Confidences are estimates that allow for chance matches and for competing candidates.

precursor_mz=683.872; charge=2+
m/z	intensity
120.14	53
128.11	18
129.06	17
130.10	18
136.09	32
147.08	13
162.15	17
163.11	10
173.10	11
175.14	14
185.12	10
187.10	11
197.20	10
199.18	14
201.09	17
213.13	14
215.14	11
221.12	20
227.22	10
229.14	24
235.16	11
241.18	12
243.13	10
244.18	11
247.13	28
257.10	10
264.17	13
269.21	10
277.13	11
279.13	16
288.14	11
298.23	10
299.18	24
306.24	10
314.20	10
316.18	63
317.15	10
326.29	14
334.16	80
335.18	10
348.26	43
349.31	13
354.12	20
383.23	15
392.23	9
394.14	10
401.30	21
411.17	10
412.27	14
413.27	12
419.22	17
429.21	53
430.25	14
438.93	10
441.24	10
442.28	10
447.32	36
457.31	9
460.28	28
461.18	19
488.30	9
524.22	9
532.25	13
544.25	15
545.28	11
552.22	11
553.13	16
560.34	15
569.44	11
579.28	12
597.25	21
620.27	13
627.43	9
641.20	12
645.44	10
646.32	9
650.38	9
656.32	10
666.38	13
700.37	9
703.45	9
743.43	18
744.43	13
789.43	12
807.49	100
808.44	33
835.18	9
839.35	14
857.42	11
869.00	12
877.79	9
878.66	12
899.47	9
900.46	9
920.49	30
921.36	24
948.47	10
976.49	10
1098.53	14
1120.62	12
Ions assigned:
163.11  y2
264.17  y3
460.28  y5
597.25  y6
807.49  y8
920.49  y9
1120.62  y11
247.13  b2
334.16  b3
447.32  b4
560.34  b5
442.28  y5-H2O
579.28  y6-H2O
789.43  y8-H2O
229.14  b2-H2O
316.18  b3-H2O
429.21  b4-H2O
162.15  a1
306.24  a3
419.22  a4
120.14  immonium F
430.25  b4-H2O isotope
808.44  y8 isotope
Call: [Acetyl]-FGSLLPIHPVTSG (prob. 85%)
Mods: acetylation on the N-terminus | Intensity explained: 41% | Cleavages seen: 8 of 12 | Order not shown by the fragments: F1-G2, P6-I7, P9-V10, S12-G13

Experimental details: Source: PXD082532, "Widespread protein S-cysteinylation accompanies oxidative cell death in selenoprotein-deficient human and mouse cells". The study's record names Homo sapiens and Mus musculus. Sample details: extract: in-gel tryptic digest. Cleaved with trypsin. Precursors were fragmented using HCD; instrument: Orbitrap Fusion Lumos. Fragment masses are of low resolution, good to about 0.5 m/z.